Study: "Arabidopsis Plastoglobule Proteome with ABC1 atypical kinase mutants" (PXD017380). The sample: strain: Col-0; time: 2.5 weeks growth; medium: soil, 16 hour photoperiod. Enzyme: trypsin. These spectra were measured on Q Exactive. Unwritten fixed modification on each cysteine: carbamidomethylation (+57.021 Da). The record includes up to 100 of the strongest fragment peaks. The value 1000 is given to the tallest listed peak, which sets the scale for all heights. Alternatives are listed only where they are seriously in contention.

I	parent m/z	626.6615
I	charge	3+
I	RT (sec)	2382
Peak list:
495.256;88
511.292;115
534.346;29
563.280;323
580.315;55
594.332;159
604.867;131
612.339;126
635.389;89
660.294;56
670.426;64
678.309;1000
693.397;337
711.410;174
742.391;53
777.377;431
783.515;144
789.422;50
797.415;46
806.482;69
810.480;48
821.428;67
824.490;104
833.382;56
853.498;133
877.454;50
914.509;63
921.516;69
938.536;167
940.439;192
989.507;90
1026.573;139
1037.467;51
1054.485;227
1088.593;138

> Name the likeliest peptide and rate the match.
TPQALTVINYVDATESR - 99%

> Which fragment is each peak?
y6: 678.309
y7: 777.377
b7-H2O: 693.397
y5: 563.280
y9: 1054.485
y8: 940.439
b7: 711.410
b9: 938.536
b6-H2O: 594.332
b6: 612.339
b5: 511.292
b8: 824.490
b9-NH3: 921.516
b8-H2O: 806.482
y6-H2O: 660.294
y9-NH3: 1037.467

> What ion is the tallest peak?
Assignment for m/z 678.309: y6, i.e. the last 6 residues (DATESR), charge 1+.